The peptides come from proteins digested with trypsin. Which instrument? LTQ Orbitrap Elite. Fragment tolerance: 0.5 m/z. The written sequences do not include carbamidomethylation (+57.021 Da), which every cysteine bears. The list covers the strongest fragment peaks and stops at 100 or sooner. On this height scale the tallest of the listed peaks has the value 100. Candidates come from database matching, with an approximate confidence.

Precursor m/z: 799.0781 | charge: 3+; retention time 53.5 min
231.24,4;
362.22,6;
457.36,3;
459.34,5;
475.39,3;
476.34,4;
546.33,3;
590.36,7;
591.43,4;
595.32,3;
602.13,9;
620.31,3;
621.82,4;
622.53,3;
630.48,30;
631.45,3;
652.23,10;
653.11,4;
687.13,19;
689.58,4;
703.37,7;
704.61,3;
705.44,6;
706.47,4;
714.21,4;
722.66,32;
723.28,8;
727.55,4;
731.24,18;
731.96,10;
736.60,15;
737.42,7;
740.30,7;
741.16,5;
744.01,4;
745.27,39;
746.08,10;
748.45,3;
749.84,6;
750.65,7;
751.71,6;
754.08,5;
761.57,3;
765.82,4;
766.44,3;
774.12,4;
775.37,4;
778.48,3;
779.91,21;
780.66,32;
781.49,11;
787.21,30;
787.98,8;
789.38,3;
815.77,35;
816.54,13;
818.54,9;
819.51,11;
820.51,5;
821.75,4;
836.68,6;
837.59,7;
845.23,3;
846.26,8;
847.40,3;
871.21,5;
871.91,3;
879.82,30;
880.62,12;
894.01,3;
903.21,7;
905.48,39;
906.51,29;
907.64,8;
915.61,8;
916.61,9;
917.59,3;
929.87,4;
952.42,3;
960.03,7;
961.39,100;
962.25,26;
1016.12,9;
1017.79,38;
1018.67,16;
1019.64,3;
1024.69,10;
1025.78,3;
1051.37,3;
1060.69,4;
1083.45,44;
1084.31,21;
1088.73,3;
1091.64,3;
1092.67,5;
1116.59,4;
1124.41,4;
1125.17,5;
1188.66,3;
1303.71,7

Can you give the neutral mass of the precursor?
Neutral mass = 3 × (m/z − 1.00728) = 2394.212 Da.

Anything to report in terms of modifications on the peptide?
The answer is no.

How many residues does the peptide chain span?
It has 20 residues.

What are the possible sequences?
TEMLYQAWLGGLDRPYTRPK
Match confidence: high, 99%
Alternative assignments: none

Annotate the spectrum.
{"y6+": 761.57, "y10++": 602.13, "y11++": 630.48, "y12++": 687.13, "y13++": 779.91, "y14++": 815.77, "y15++": 879.82, "y16++": 961.39, "y17++": 1017.79, "y18++": 1083.45, "y18+++": 722.66, "b2+": 231.24, "b3+": 362.22, "b6+": 766.44, "b19++": 1125.17, "b5-H2O+": 620.31, "b7-H2O+": 819.51, "b7-H2O+ M+1": 820.51}

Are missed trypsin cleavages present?
No, none.

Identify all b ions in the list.
b2, b3, b6 and b19.